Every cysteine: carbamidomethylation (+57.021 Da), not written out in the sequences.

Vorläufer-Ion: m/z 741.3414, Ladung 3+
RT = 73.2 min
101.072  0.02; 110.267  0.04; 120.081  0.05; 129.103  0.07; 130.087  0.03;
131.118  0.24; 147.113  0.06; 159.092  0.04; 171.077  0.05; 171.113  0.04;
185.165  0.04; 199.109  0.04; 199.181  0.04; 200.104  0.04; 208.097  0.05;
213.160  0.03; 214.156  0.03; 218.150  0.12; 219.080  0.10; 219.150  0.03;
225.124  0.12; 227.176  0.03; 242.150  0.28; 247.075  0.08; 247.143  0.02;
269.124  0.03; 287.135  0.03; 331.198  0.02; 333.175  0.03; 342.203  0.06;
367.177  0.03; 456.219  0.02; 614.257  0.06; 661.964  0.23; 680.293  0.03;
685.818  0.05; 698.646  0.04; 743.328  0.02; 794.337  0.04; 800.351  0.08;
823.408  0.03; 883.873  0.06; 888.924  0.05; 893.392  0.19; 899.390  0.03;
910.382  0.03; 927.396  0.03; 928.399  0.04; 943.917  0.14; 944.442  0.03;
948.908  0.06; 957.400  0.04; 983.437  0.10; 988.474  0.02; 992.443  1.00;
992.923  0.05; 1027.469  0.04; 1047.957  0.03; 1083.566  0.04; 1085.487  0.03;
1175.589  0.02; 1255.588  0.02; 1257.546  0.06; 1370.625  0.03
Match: DMAQMNDLQAQIEESNKEK (prob. 90%)
Modified residues: none
Calculated mass: 2220.9991 Da
Mass error: +1.5 ppm
Cleavages seen: 5 of 18
Source protein: Unconventional myosin-XVIIIa (Myo18a, Q9JMH9)
Fragment matches:
101.072  0.02 "imm(Q)"; 110.267  0.04 "?"; 120.081  0.05 "?"; 129.103  0.07 "y(1)-H2O"; 130.087  0.03 "y(1)-NH3";
131.118  0.24 "?"; 147.113  0.06 "y(1)"; 159.092  0.04 "?"; 171.077  0.05 "?"; 171.113  0.04 "?";
185.165  0.04 "?"; 199.109  0.04 "?"; 199.181  0.04 "?"; 200.104  0.04 "?"; 208.097  0.05 "?";
213.160  0.03 "?"; 214.156  0.03 "?"; 218.150  0.12 "?"; 219.080  0.10 "a(2)"; 219.150  0.03 "?";
225.124  0.12 "?"; 227.176  0.03 "?"; 242.150  0.28 "?"; 247.075  0.08 "b(2)"; 247.143  0.02 "?";
269.124  0.03 "?"; 287.135  0.03 "?"; 331.198  0.02 "?"; 333.175  0.03 "?"; 342.203  0.06 "?";
367.177  0.03 "?"; 456.219  0.02 "?"; 614.257  0.06 "?"; 661.964  0.23 "?"; 680.293  0.03 "?";
685.818  0.05 "?"; 698.646  0.04 "?"; 743.328  0.02 "?"; 794.337  0.04 "?"; 800.351  0.08 "?";
823.408  0.03 "y(14)^2+"; 883.873  0.06 "?"; 888.924  0.05 "y(15)^2+"; 893.392  0.19 "?"; 899.390  0.03 "?";
910.382  0.03 "?"; 927.396  0.03 "?"; 928.399  0.04 "?"; 943.917  0.14 "?"; 944.442  0.03 "y(16)-NH3^2+";
948.908  0.06 "?"; 957.400  0.04 "?"; 983.437  0.10 "?"; 988.474  0.02 "y(17)^2+"; 992.443  1.00 "?";
992.923  0.05 "?"; 1027.469  0.04 "?"; 1047.957  0.03 "?"; 1083.566  0.04 "?"; 1085.487  0.03 "?";
1175.589  0.02 "y(10)"; 1255.588  0.02 "?"; 1257.546  0.06 "?"; 1370.625  0.03 "?"

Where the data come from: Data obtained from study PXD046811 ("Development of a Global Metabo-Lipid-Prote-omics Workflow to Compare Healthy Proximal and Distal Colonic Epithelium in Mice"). The sample material stems from Mus musculus. Experimental condition: genotype: wild type; health: healthy. Digestion of the proteins employed trypsin. The mass spectrometer used was Q Exactive HF-X, with HCD as the fragmentation method.